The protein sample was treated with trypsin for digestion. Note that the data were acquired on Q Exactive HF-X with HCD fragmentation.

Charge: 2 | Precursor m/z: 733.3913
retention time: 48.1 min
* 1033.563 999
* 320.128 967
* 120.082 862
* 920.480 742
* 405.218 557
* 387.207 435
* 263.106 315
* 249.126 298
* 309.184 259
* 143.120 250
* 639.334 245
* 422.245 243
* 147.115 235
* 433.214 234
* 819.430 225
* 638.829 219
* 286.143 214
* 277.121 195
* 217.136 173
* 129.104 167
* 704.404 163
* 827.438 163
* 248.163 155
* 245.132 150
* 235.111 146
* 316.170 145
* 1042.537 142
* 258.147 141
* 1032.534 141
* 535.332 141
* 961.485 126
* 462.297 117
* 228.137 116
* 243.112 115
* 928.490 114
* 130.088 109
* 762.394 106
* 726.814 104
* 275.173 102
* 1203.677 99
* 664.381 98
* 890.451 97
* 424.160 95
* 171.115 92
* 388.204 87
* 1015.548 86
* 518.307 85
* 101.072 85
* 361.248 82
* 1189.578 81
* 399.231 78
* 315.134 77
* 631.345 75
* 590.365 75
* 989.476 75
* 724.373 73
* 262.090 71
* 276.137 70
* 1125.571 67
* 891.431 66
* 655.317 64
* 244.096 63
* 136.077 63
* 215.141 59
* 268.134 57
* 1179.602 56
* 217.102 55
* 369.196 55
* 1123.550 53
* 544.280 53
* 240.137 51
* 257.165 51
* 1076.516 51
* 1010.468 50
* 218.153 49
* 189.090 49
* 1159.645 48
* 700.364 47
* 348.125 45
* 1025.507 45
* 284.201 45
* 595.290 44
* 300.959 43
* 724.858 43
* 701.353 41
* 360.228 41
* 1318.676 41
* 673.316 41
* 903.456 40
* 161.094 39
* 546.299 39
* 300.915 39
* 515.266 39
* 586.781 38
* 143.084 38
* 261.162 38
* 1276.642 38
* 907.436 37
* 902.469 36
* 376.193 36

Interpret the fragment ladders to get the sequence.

The uncharged mass of the precursor at m/z 733.3913 (2+) is 1464.768 Da.

The y series is read from the C-terminus and starts from water plus a proton (19.018):
y1 147.115: +128.097 = K
y2 248.163: +101.048 = T
y3 361.248: +113.085 = L/I
y4 462.297: +101.049 = T
y(n) 704.404: +242.107 = maybe E + L/I, or N + Q; order not shown
y(n) 819.430: +115.026 = D
y(n) 920.480: +101.050 = T
y(n) 1033.563: +113.083 = L/I
y(n) 1203.677: +170.114 = maybe A + V, or G + L/I; order not shown
MH+ minus the last y ion: 262.10 = maybe D + F, or M + M; order not shown

b ions in order from the N-terminus, measured from a proton (1.007):
b2 263.106: +262.099 = maybe D + F, or M + M; order not shown
b3 320.128: +57.022 = G
b4 433.214: +113.086 = L/I
b5 546.299: +113.085 = L/I

These singly charged ions give only part of the sequence: [gap 262.099]GLLTD[gap 242.107]TLTK. Each L may be isoleucine.

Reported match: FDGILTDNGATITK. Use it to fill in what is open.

262.099 Da is FD, whose residues add up to 262.095.
242.107 Da is NGA, whose residues add up to 242.102.
Peptide mass: 1464.746 Da (calculated).

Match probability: 99%
Labelled peaks:
147.115	y1
248.163	y2
361.248	y3
462.297	y4
704.404	y7
819.430	y8
920.480	y9
1033.563	y10
1203.677	y12
263.106	b2
320.128	b3
433.214	b4
546.299	b5
129.104	y1-H2O
130.088	y1-NH3
902.469	y9-H2O
903.456	y9-NH3
1015.548	y10-H2O
235.111	a2
405.218	a4
518.307	a5
143.120	int. GI-CO
171.115	int. GI
215.141	int. LT
243.112	int. NGA
284.201	int. GIL
286.143	int. DGI
399.231	int. DGIL
120.082	F immonium
Further peaks fit a co-eluting peptide: FEM(ox)NTYEIFQK (2+, m/z 733.35): y2 275.173, b2 277.121, y3 422.245, b3 424.160, y4 535.332, y6 827.438, y7 928.490, y8 1042.537, y9 1189.578